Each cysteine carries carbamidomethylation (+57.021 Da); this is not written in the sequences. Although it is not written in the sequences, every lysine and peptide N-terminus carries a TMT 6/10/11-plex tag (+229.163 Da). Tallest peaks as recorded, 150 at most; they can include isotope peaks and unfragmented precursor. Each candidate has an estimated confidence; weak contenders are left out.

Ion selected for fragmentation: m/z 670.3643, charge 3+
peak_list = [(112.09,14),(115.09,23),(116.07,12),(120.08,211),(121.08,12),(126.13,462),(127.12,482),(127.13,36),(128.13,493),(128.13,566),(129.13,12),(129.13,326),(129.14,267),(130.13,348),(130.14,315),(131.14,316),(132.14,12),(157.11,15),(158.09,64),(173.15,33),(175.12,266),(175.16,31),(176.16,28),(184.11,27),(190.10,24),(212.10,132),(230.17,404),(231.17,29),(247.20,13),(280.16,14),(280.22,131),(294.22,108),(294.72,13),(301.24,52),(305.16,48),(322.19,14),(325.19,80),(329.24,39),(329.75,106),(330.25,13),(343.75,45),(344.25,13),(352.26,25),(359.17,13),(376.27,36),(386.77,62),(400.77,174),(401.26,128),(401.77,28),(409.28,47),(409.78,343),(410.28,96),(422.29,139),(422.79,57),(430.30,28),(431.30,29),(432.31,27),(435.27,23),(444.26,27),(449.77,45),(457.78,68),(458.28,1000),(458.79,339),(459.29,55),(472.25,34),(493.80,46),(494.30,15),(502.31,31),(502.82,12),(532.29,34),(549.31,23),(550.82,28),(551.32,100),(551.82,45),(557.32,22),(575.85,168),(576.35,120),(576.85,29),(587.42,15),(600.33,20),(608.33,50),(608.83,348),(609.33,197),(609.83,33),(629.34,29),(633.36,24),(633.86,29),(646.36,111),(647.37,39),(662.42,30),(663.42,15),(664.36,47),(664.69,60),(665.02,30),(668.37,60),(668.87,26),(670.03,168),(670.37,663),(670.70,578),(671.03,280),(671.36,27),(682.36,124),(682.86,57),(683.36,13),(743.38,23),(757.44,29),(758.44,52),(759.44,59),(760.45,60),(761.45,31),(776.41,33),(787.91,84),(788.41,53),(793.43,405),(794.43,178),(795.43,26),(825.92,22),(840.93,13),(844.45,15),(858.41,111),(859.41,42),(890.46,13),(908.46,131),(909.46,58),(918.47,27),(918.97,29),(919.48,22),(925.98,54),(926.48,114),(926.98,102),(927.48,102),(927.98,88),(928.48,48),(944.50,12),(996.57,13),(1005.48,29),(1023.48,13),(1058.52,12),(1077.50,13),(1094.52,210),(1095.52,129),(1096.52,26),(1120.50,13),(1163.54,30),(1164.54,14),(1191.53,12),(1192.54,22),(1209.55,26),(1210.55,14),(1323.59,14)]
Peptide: KVNN(deam)ADDFPNLFR
Estimated confidence: 95%
Formula: C85[13C]8H143N21[15N]2O26
Precursor error: -3.6 ppm
Matched intensity: 75%
Backbone bonds with an ion: 12 of 12
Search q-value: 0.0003
Source protein: Acetyl-CoA carboxylase 1 (Acaca, Q5SWU9)
Taxon: Mus musculus
Marked peaks:
m/z 112.09: imm R-NH3
m/z 120.08: imm F
m/z 121.08: imm F M+1
m/z 126.13: reporter
m/z 127.12: reporter
m/z 127.13: reporter
m/z 128.13: reporter
m/z 128.13: reporter
m/z 129.13: reporter
m/z 129.13: reporter
m/z 129.14: reporter
m/z 130.13: reporter
m/z 130.14: reporter
m/z 131.14: reporter
m/z 132.14: reporter M+1
m/z 157.11: y1-H2O
m/z 158.09: y1-NH3
m/z 175.12: y1
m/z 184.11: internal-PN-CO
m/z 212.10: internal-PN
m/z 230.17: cleaved tag
m/z 231.17: cleaved tag M+1
m/z 294.22: b1 2+
m/z 294.72: b1 2+ M+1
m/z 305.16: y2-NH3
m/z 322.19: y2
m/z 325.19: internal-PNL
m/z 343.75: b2 2+
m/z 344.25: b2 2+ M+1
m/z 359.17: internal-FPN
m/z 400.77: b3 2+
m/z 435.27: y3
m/z 449.77: b4-NH3 2+
m/z 458.28: b4 2+
m/z 458.79: b4 2+ M+1
m/z 459.29: b4 2+ M+2
m/z 472.25: internal-FPNL
m/z 493.80: b5 2+
m/z 494.30: b5 2+ M+1
m/z 532.29: y4-NH3
m/z 549.31: y4
m/z 551.32: b6 2+
m/z 551.82: b6 2+ M+1
m/z 587.42: b1
m/z 608.83: b7 2+
m/z 609.33: b7 2+ M+1
m/z 609.83: b7 2+ M+2
m/z 629.34: y5-NH3
m/z 646.36: y5
m/z 647.37: y5 M+1
m/z 664.36: p-H2O 3+
m/z 670.37: p 3+
m/z 670.70: p 3+ M+1
m/z 671.03: p 3+ M+2
m/z 671.36: p 3+ M+3
m/z 682.36: b8 2+
m/z 682.86: b8 2+ M+1
m/z 683.36: b8 2+ M+2
m/z 776.41: y6-NH3
m/z 787.91: b10 2+
m/z 788.41: b10 2+ M+1
m/z 793.43: y6
m/z 794.43: y6 M+1
m/z 795.43: y6 M+2
m/z 844.45: b11 2+
m/z 908.46: y7
m/z 909.46: y7 M+1
m/z 1005.48: y8-H2O
m/z 1023.48: y8
m/z 1077.50: y9-NH3
m/z 1094.52: y9
m/z 1095.52: y9 M+1
m/z 1096.52: y9 M+2
m/z 1191.53: y10-H2O
m/z 1209.55: y10
m/z 1210.55: y10 M+1
m/z 1323.59: y11

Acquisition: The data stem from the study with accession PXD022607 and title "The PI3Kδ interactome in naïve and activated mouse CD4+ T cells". The sample was taken from Mus musculus. Experimental condition: material: CD4+ T cell blasts; extract: streptavidin affinity purification; mixed: p110δ-AviTag vs control pull-down, unstimulated vs TCR-stimulated. Digested with trypsin. Fragmentation by HCD; spectra measured on Q Exactive Plus.